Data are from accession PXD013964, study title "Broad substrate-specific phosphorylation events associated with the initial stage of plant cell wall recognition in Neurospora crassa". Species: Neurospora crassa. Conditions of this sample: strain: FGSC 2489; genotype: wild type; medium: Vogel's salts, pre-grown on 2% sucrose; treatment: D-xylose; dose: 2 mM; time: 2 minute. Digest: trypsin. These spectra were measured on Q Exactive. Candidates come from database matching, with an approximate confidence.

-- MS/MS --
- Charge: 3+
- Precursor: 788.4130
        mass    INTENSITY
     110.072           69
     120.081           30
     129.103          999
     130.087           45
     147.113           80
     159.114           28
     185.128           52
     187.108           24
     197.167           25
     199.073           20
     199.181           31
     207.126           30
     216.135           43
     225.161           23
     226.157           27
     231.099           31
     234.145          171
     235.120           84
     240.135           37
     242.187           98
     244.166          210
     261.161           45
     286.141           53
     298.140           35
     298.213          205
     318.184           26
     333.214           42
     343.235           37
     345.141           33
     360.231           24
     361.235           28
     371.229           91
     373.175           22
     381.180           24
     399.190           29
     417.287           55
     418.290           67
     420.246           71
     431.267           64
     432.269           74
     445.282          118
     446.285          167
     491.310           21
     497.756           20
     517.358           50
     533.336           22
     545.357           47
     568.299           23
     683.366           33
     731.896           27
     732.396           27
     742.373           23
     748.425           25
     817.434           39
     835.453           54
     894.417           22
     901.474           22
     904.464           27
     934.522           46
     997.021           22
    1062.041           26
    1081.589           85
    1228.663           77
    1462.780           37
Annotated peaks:
m/z 147.113: y1 +K
m/z 234.145: y2 +S
m/z 333.214: y3 +V
m/z 420.246: y4 +S
m/z 533.336: y5 +L
m/z 748.425: y7 +TN
m/z 835.453: y8 +S
m/z 934.522: y9 +V
m/z 1081.589: y10 +F
m/z 1228.663: y11 +F
m/z 683.366: y12^2 +H
m/z 1462.780: y13 +P
m/z 731.896: y13^2
m/z 997.021: y18^2
m/z 242.187: b2 +LK
m/z 371.229: b3 +E
m/z 901.474: b8
m/z 568.299: b10^2 +PH
m/z 129.103: y1-H2O
m/z 130.087: y1-NH3
m/z 216.135: y2-H2O
m/z 817.434: y8-H2O
m/z 225.161: b2-NH3
m/z 343.235: a3
m/z 345.141: internal TEN
m/z 110.072: Imm-H
m/z 120.081: Imm-F
m/z 732.396: y13^2 M+1
Top hit: LKESVTENPHFFVSTNLSVSK
Probability correct: 0.99
Chemical formula: C106H167N27O34; Calculated monoisotopic mass: 2362.2169 Da; Precursor error: +0.1 ppm; Share of listed intensity explained: 56%; Backbone bonds with an ion: 14 of 20; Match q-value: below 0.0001; From protein: Dihydrolipoyllysine-residue acetyltransferase component of pyruvate dehydrogenase complex, mitochondrial (mrp-3, P20285); Measured neutral mass: 2362.217 Da; Residues whose order the peaks leave open: L1-K2, S4-N8, T15-N16